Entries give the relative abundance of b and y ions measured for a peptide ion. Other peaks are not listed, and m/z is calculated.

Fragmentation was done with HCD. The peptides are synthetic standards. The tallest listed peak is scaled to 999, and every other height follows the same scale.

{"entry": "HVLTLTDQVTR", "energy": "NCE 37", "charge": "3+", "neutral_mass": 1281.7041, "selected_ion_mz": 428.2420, "peakList": [
  {"mz": 175.119, "intensity": 999, "label": "y1"},
  {"mz": 237.135, "intensity": 517, "label": "b2"},
  {"mz": 276.167, "intensity": 302, "label": "y2"},
  {"mz": 350.219, "intensity": 219, "label": "b3"},
  {"mz": 375.235, "intensity": 281, "label": "y3"},
  {"mz": 451.266, "intensity": 213, "label": "b4"},
  {"mz": 503.294, "intensity": 317, "label": "y4"},
  {"mz": 564.350, "intensity": 32, "label": "b5"},
  {"mz": 618.321, "intensity": 238, "label": "y5"},
  {"mz": 719.368, "intensity": 89, "label": "y6"}
]}

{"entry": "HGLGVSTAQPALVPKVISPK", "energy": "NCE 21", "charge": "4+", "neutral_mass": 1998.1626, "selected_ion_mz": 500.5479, "peakList": [
  {"mz": 195.088, "intensity": 2, "label": "b2"},
  {"mz": 232.634, "intensity": 3, "label": "b5++"},
  {"mz": 244.166, "intensity": 7, "label": "y2"},
  {"mz": 276.150, "intensity": 17, "label": "b6++"},
  {"mz": 308.172, "intensity": 3, "label": "b3"},
  {"mz": 326.674, "intensity": 16, "label": "b7++"},
  {"mz": 331.198, "intensity": 2, "label": "y3"},
  {"mz": 362.193, "intensity": 80, "label": "b8++"},
  {"mz": 365.193, "intensity": 44, "label": "b4"},
  {"mz": 383.585, "intensity": 106, "label": "y11+++"},
  {"mz": 384.753, "intensity": 15, "label": "y7++"},
  {"mz": 426.222, "intensity": 14, "label": "b9++"},
  {"mz": 434.287, "intensity": 13, "label": "y8++"},
  {"mz": 444.282, "intensity": 11, "label": "y4"},
  {"mz": 449.950, "intensity": 20, "label": "y13+++"},
  {"mz": 464.262, "intensity": 131, "label": "b5"},
  {"mz": 483.633, "intensity": 28, "label": "y14+++"},
  {"mz": 490.829, "intensity": 10, "label": "y9++"},
  {"mz": 512.643, "intensity": 24, "label": "y15+++"},
  {"mz": 526.347, "intensity": 16, "label": "y10++"},
  {"mz": 551.294, "intensity": 64, "label": "b6"},
  {"mz": 574.874, "intensity": 999, "label": "y11++"},
  {"mz": 638.903, "intensity": 152, "label": "y12++"},
  {"mz": 652.341, "intensity": 105, "label": "b7"},
  {"mz": 674.422, "intensity": 108, "label": "y13++"},
  {"mz": 723.378, "intensity": 63, "label": "b8"},
  {"mz": 724.945, "intensity": 38, "label": "y14++"},
  {"mz": 768.498, "intensity": 46, "label": "y7"},
  {"mz": 851.437, "intensity": 17, "label": "b9"},
  {"mz": 867.566, "intensity": 7, "label": "y8"},
  {"mz": 980.650, "intensity": 4, "label": "y9"},
  {"mz": 1148.740, "intensity": 6, "label": "y11"}
]}

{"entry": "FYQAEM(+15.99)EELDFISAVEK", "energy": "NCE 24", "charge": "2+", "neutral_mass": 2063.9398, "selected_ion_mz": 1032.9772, "peakList": [
  {"mz": 147.113, "intensity": 133, "label": "y1"},
  {"mz": 276.155, "intensity": 435, "label": "y2"},
  {"mz": 311.139, "intensity": 304, "label": "b2"},
  {"mz": 375.224, "intensity": 337, "label": "y3"},
  {"mz": 439.198, "intensity": 745, "label": "b3"},
  {"mz": 446.261, "intensity": 289, "label": "y4"},
  {"mz": 510.235, "intensity": 357, "label": "b4"},
  {"mz": 533.293, "intensity": 999, "label": "y5"},
  {"mz": 639.277, "intensity": 226, "label": "b5"},
  {"mz": 646.377, "intensity": 281, "label": "y6"},
  {"mz": 778.363, "intensity": 23, "label": "y13++"},
  {"mz": 786.313, "intensity": 185, "label": "b6"},
  {"mz": 793.445, "intensity": 314, "label": "y7"},
  {"mz": 813.882, "intensity": 16, "label": "y14++"},
  {"mz": 877.911, "intensity": 632, "label": "y15++"},
  {"mz": 908.472, "intensity": 449, "label": "y8"},
  {"mz": 915.355, "intensity": 147, "label": "b7"},
  {"mz": 959.443, "intensity": 121, "label": "y16++"},
  {"mz": 1021.556, "intensity": 455, "label": "y9"},
  {"mz": 1044.398, "intensity": 199, "label": "b8"},
  {"mz": 1150.599, "intensity": 368, "label": "y10"},
  {"mz": 1157.482, "intensity": 139, "label": "b9"},
  {"mz": 1272.509, "intensity": 128, "label": "b10"},
  {"mz": 1279.642, "intensity": 395, "label": "y11"},
  {"mz": 1419.577, "intensity": 118, "label": "b11"},
  {"mz": 1426.677, "intensity": 454, "label": "y12"},
  {"mz": 1532.661, "intensity": 108, "label": "b12"},
  {"mz": 1555.720, "intensity": 374, "label": "y13"},
  {"mz": 1619.693, "intensity": 21, "label": "b13"},
  {"mz": 1626.757, "intensity": 521, "label": "y14"},
  {"mz": 1690.730, "intensity": 21, "label": "b14"},
  {"mz": 1754.815, "intensity": 53, "label": "y15"}
]}

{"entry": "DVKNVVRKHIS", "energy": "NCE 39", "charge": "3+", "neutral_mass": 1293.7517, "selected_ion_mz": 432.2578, "peakList": [
  {"mz": 106.050, "intensity": 344, "label": "y1"},
  {"mz": 110.071, "intensity": 999, "label": "immonium H"},
  {"mz": 215.103, "intensity": 229, "label": "b2"},
  {"mz": 219.134, "intensity": 351, "label": "y2"},
  {"mz": 343.198, "intensity": 37, "label": "b3"},
  {"mz": 356.193, "intensity": 227, "label": "y3"},
  {"mz": 419.767, "intensity": 52, "label": "y7++"},
  {"mz": 457.241, "intensity": 109, "label": "b4"},
  {"mz": 470.290, "intensity": 51, "label": "b8++"},
  {"mz": 476.788, "intensity": 328, "label": "y8++"},
  {"mz": 538.820, "intensity": 104, "label": "b9++"},
  {"mz": 540.835, "intensity": 610, "label": "y9++"},
  {"mz": 640.389, "intensity": 136, "label": "y5"},
  {"mz": 739.457, "intensity": 292, "label": "y6"},
  {"mz": 811.478, "intensity": 42, "label": "b7"},
  {"mz": 838.526, "intensity": 301, "label": "y7"},
  {"mz": 939.573, "intensity": 236, "label": "b8"},
  {"mz": 952.569, "intensity": 423, "label": "y8"}
]}

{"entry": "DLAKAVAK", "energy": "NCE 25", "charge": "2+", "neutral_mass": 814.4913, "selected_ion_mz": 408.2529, "peakList": [
  {"mz": 147.113, "intensity": 320, "label": "y1"},
  {"mz": 218.150, "intensity": 51, "label": "y2"},
  {"mz": 229.118, "intensity": 375, "label": "b2"},
  {"mz": 294.197, "intensity": 141, "label": "y6++"},
  {"mz": 300.155, "intensity": 49, "label": "b3"},
  {"mz": 317.218, "intensity": 30, "label": "y3"},
  {"mz": 350.739, "intensity": 386, "label": "y7++"},
  {"mz": 388.255, "intensity": 202, "label": "y4"},
  {"mz": 499.287, "intensity": 50, "label": "b5"},
  {"mz": 516.350, "intensity": 275, "label": "y5"},
  {"mz": 587.388, "intensity": 999, "label": "y6"},
  {"mz": 598.356, "intensity": 99, "label": "b6"},
  {"mz": 669.393, "intensity": 173, "label": "b7"}
]}

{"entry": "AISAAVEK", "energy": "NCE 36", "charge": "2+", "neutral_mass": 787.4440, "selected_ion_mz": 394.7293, "peakList": [
  {"mz": 147.113, "intensity": 611, "label": "y1"},
  {"mz": 185.128, "intensity": 589, "label": "b2"},
  {"mz": 259.153, "intensity": 78, "label": "y5++"},
  {"mz": 272.160, "intensity": 61, "label": "b3"},
  {"mz": 276.155, "intensity": 970, "label": "y2"},
  {"mz": 343.198, "intensity": 58, "label": "b4"},
  {"mz": 375.224, "intensity": 495, "label": "y3"},
  {"mz": 446.261, "intensity": 435, "label": "y4"},
  {"mz": 517.298, "intensity": 184, "label": "y5"},
  {"mz": 604.330, "intensity": 999, "label": "y6"}
]}

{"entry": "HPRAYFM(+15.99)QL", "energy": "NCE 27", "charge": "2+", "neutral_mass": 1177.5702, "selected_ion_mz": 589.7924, "peakList": [
  {"mz": 132.102, "intensity": 61, "label": "y1"},
  {"mz": 235.119, "intensity": 166, "label": "b2"},
  {"mz": 260.160, "intensity": 214, "label": "y2"},
  {"mz": 386.698, "intensity": 69, "label": "b6++"},
  {"mz": 407.196, "intensity": 100, "label": "y3"},
  {"mz": 460.216, "intensity": 517, "label": "b7++"},
  {"mz": 462.257, "intensity": 37, "label": "b4"},
  {"mz": 521.263, "intensity": 146, "label": "y8++"},
  {"mz": 524.245, "intensity": 999, "label": "b8++"},
  {"mz": 554.264, "intensity": 65, "label": "y4"},
  {"mz": 625.320, "intensity": 163, "label": "b5"},
  {"mz": 772.389, "intensity": 264, "label": "b6"},
  {"mz": 788.365, "intensity": 27, "label": "y6"},
  {"mz": 919.424, "intensity": 515, "label": "b7"},
  {"mz": 944.466, "intensity": 146, "label": "y7"},
  {"mz": 1041.519, "intensity": 833, "label": "y8"},
  {"mz": 1047.483, "intensity": 84, "label": "b8"}
]}

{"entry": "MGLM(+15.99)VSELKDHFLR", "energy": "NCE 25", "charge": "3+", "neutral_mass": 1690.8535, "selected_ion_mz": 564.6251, "peakList": [
  {"mz": 175.119, "intensity": 30, "label": "y1"},
  {"mz": 189.069, "intensity": 136, "label": "b2"},
  {"mz": 286.669, "intensity": 38, "label": "y4++"},
  {"mz": 288.203, "intensity": 17, "label": "y2"},
  {"mz": 302.153, "intensity": 111, "label": "b3"},
  {"mz": 344.182, "intensity": 22, "label": "y5++"},
  {"mz": 408.230, "intensity": 32, "label": "y6++"},
  {"mz": 435.271, "intensity": 35, "label": "y3"},
  {"mz": 449.189, "intensity": 83, "label": "b4"},
  {"mz": 464.772, "intensity": 138, "label": "y7++"},
  {"mz": 529.293, "intensity": 29, "label": "y8++"},
  {"mz": 548.257, "intensity": 33, "label": "b5"},
  {"mz": 560.772, "intensity": 31, "label": "b10++"},
  {"mz": 572.330, "intensity": 91, "label": "y4"},
  {"mz": 572.809, "intensity": 345, "label": "y9++"},
  {"mz": 622.343, "intensity": 379, "label": "y10++"},
  {"mz": 629.302, "intensity": 15, "label": "b11++"},
  {"mz": 635.289, "intensity": 8, "label": "b6"},
  {"mz": 687.357, "intensity": 95, "label": "y5"},
  {"mz": 695.861, "intensity": 513, "label": "y11++"},
  {"mz": 702.836, "intensity": 8, "label": "b12++"},
  {"mz": 752.403, "intensity": 184, "label": "y12++"},
  {"mz": 759.378, "intensity": 6, "label": "b13++"},
  {"mz": 764.332, "intensity": 28, "label": "b7"},
  {"mz": 780.914, "intensity": 999, "label": "y13++"},
  {"mz": 815.452, "intensity": 27, "label": "y6"},
  {"mz": 877.416, "intensity": 13, "label": "b8"},
  {"mz": 928.536, "intensity": 12, "label": "y7"},
  {"mz": 1057.579, "intensity": 6, "label": "y8"},
  {"mz": 1120.538, "intensity": 5, "label": "b10"},
  {"mz": 1144.611, "intensity": 19, "label": "y9"},
  {"mz": 1243.679, "intensity": 8, "label": "y10"}
]}

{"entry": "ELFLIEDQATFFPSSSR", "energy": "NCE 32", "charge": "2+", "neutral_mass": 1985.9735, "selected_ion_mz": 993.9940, "peakList": [
  {"mz": 243.134, "intensity": 605, "label": "b2"},
  {"mz": 390.202, "intensity": 801, "label": "b3"},
  {"mz": 503.286, "intensity": 232, "label": "b4"},
  {"mz": 533.268, "intensity": 999, "label": "y5"},
  {"mz": 680.336, "intensity": 523, "label": "y6"},
  {"mz": 827.405, "intensity": 422, "label": "y7"},
  {"mz": 928.452, "intensity": 375, "label": "y8"},
  {"mz": 999.489, "intensity": 350, "label": "y9"},
  {"mz": 1127.548, "intensity": 392, "label": "y10"},
  {"mz": 1242.575, "intensity": 264, "label": "y11"},
  {"mz": 1371.618, "intensity": 634, "label": "y12"},
  {"mz": 1484.702, "intensity": 275, "label": "y13"}
]}

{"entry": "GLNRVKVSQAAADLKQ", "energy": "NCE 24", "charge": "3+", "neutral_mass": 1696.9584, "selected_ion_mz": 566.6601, "peakList": [
  {"mz": 147.076, "intensity": 543, "label": "y1"},
  {"mz": 171.113, "intensity": 27, "label": "b2"},
  {"mz": 275.171, "intensity": 112, "label": "y2"},
  {"mz": 285.156, "intensity": 5, "label": "b3"},
  {"mz": 334.714, "intensity": 14, "label": "b6++"},
  {"mz": 384.248, "intensity": 74, "label": "b7++"},
  {"mz": 388.255, "intensity": 416, "label": "y3"},
  {"mz": 422.730, "intensity": 13, "label": "y8++"},
  {"mz": 427.764, "intensity": 32, "label": "b8++"},
  {"mz": 441.257, "intensity": 29, "label": "b4"},
  {"mz": 466.246, "intensity": 21, "label": "y9++"},
  {"mz": 491.793, "intensity": 64, "label": "b9++"},
  {"mz": 503.282, "intensity": 38, "label": "y4"},
  {"mz": 515.780, "intensity": 12, "label": "y10++"},
  {"mz": 527.312, "intensity": 131, "label": "b10++"},
  {"mz": 540.325, "intensity": 97, "label": "b5"},
  {"mz": 562.830, "intensity": 107, "label": "b11++"},
  {"mz": 574.320, "intensity": 89, "label": "y5"},
  {"mz": 579.828, "intensity": 8, "label": "y11++"},
  {"mz": 598.349, "intensity": 66, "label": "b12++"},
  {"mz": 645.357, "intensity": 119, "label": "y6"},
  {"mz": 655.862, "intensity": 999, "label": "b13++"},
  {"mz": 668.420, "intensity": 60, "label": "b6"},
  {"mz": 712.404, "intensity": 423, "label": "b14++"},
  {"mz": 716.394, "intensity": 99, "label": "y7"},
  {"mz": 764.434, "intensity": 11, "label": "y14++"},
  {"mz": 767.489, "intensity": 71, "label": "b7"},
  {"mz": 776.452, "intensity": 494, "label": "b15++"},
  {"mz": 844.452, "intensity": 18, "label": "y8"},
  {"mz": 854.521, "intensity": 20, "label": "b8"},
  {"mz": 931.484, "intensity": 30, "label": "y9"},
  {"mz": 982.579, "intensity": 15, "label": "b9"},
  {"mz": 1030.553, "intensity": 6, "label": "y10"},
  {"mz": 1053.616, "intensity": 9, "label": "b10"},
  {"mz": 1195.691, "intensity": 8, "label": "b12"},
  {"mz": 1310.718, "intensity": 14, "label": "b13"}
]}

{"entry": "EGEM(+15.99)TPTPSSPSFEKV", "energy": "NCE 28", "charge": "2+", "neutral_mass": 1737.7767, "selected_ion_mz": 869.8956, "peakList": [
  {"mz": 187.071, "intensity": 30, "label": "b2"},
  {"mz": 246.181, "intensity": 166, "label": "y2"},
  {"mz": 316.114, "intensity": 78, "label": "b3"},
  {"mz": 375.224, "intensity": 64, "label": "y3"},
  {"mz": 463.149, "intensity": 88, "label": "b4"},
  {"mz": 489.251, "intensity": 31, "label": "y9++"},
  {"mz": 522.292, "intensity": 51, "label": "y4"},
  {"mz": 564.197, "intensity": 81, "label": "b5"},
  {"mz": 588.301, "intensity": 39, "label": "y11++"},
  {"mz": 609.324, "intensity": 23, "label": "y5"},
  {"mz": 638.825, "intensity": 18, "label": "y12++"},
  {"mz": 706.377, "intensity": 398, "label": "y6"},
  {"mz": 712.342, "intensity": 13, "label": "y13++"},
  {"mz": 762.297, "intensity": 30, "label": "b7"},
  {"mz": 793.409, "intensity": 139, "label": "y7"},
  {"mz": 880.441, "intensity": 54, "label": "y8"},
  {"mz": 977.494, "intensity": 775, "label": "y9"},
  {"mz": 1033.414, "intensity": 29, "label": "b10"},
  {"mz": 1078.542, "intensity": 106, "label": "y10"},
  {"mz": 1175.594, "intensity": 999, "label": "y11"},
  {"mz": 1276.642, "intensity": 164, "label": "y12"},
  {"mz": 1423.677, "intensity": 18, "label": "y13"}
]}

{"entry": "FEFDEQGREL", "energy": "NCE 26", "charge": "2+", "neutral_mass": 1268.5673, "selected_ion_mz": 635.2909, "peakList": [
  {"mz": 132.102, "intensity": 12, "label": "y1"},
  {"mz": 261.145, "intensity": 8, "label": "y2"},
  {"mz": 277.118, "intensity": 658, "label": "b2"},
  {"mz": 366.188, "intensity": 9, "label": "y6++"},
  {"mz": 417.246, "intensity": 25, "label": "y3"},
  {"mz": 424.187, "intensity": 54, "label": "b3"},
  {"mz": 474.267, "intensity": 236, "label": "y4"},
  {"mz": 497.235, "intensity": 132, "label": "y8++"},
  {"mz": 505.222, "intensity": 12, "label": "b8++"},
  {"mz": 539.214, "intensity": 57, "label": "b4"},
  {"mz": 561.757, "intensity": 15, "label": "y9++"},
  {"mz": 569.744, "intensity": 47, "label": "b9++"},
  {"mz": 602.326, "intensity": 198, "label": "y5"},
  {"mz": 668.256, "intensity": 28, "label": "b5"},
  {"mz": 731.368, "intensity": 236, "label": "y6"},
  {"mz": 796.315, "intensity": 18, "label": "b6"},
  {"mz": 846.395, "intensity": 405, "label": "y7"},
  {"mz": 853.336, "intensity": 4, "label": "b7"},
  {"mz": 993.464, "intensity": 999, "label": "y8"},
  {"mz": 1009.437, "intensity": 39, "label": "b8"},
  {"mz": 1122.506, "intensity": 109, "label": "y9"},
  {"mz": 1138.480, "intensity": 19, "label": "b9"}
]}

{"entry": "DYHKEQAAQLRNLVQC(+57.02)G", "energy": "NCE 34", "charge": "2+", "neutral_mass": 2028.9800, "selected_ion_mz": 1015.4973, "peakList": [
  {"mz": 236.070, "intensity": 174, "label": "y2"},
  {"mz": 364.129, "intensity": 135, "label": "y3"},
  {"mz": 416.156, "intensity": 999, "label": "b3"},
  {"mz": 463.197, "intensity": 30, "label": "y4"},
  {"mz": 544.251, "intensity": 347, "label": "b4"},
  {"mz": 670.839, "intensity": 40, "label": "b11++"},
  {"mz": 673.294, "intensity": 291, "label": "b5"},
  {"mz": 727.860, "intensity": 73, "label": "b12++"},
  {"mz": 784.402, "intensity": 133, "label": "b13++"},
  {"mz": 801.353, "intensity": 126, "label": "b6"},
  {"mz": 807.923, "intensity": 117, "label": "y14++"},
  {"mz": 833.937, "intensity": 127, "label": "b14++"},
  {"mz": 846.425, "intensity": 192, "label": "y7"},
  {"mz": 872.390, "intensity": 107, "label": "b7"},
  {"mz": 876.452, "intensity": 235, "label": "y15++"},
  {"mz": 897.966, "intensity": 89, "label": "b15++"},
  {"mz": 943.427, "intensity": 51, "label": "b8"},
  {"mz": 957.984, "intensity": 88, "label": "y16++"},
  {"mz": 959.509, "intensity": 170, "label": "y8"},
  {"mz": 1071.485, "intensity": 54, "label": "b9"},
  {"mz": 1087.568, "intensity": 214, "label": "y9"},
  {"mz": 1158.605, "intensity": 362, "label": "y10"},
  {"mz": 1184.569, "intensity": 44, "label": "b10"},
  {"mz": 1229.642, "intensity": 402, "label": "y11"},
  {"mz": 1340.671, "intensity": 79, "label": "b11"},
  {"mz": 1357.700, "intensity": 346, "label": "y12"},
  {"mz": 1486.743, "intensity": 302, "label": "y13"},
  {"mz": 1614.838, "intensity": 46, "label": "y14"}
]}

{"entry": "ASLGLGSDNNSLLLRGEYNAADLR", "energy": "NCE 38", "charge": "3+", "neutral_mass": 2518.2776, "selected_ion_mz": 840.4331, "peakList": [
  {"mz": 159.076, "intensity": 54, "label": "b2"},
  {"mz": 175.119, "intensity": 191, "label": "y1"},
  {"mz": 272.160, "intensity": 24, "label": "b3"},
  {"mz": 288.203, "intensity": 999, "label": "y2"},
  {"mz": 329.182, "intensity": 108, "label": "b4"},
  {"mz": 330.177, "intensity": 17, "label": "y6++"},
  {"mz": 403.230, "intensity": 26, "label": "y3"},
  {"mz": 474.267, "intensity": 13, "label": "y4"},
  {"mz": 545.304, "intensity": 23, "label": "y5"},
  {"mz": 582.791, "intensity": 17, "label": "y10++"},
  {"mz": 639.333, "intensity": 22, "label": "y11++"},
  {"mz": 659.347, "intensity": 31, "label": "y6"},
  {"mz": 695.875, "intensity": 41, "label": "y12++"},
  {"mz": 752.418, "intensity": 34, "label": "y13++"},
  {"mz": 795.934, "intensity": 51, "label": "y14++"},
  {"mz": 822.410, "intensity": 57, "label": "y7"},
  {"mz": 852.955, "intensity": 31, "label": "y15++"},
  {"mz": 909.977, "intensity": 148, "label": "y16++"},
  {"mz": 967.490, "intensity": 53, "label": "y17++"},
  {"mz": 1008.474, "intensity": 64, "label": "y9"},
  {"mz": 1011.006, "intensity": 76, "label": "y18++"},
  {"mz": 1039.517, "intensity": 346, "label": "y19++"},
  {"mz": 1096.059, "intensity": 66, "label": "y20++"},
  {"mz": 1124.569, "intensity": 120, "label": "y21++"}
]}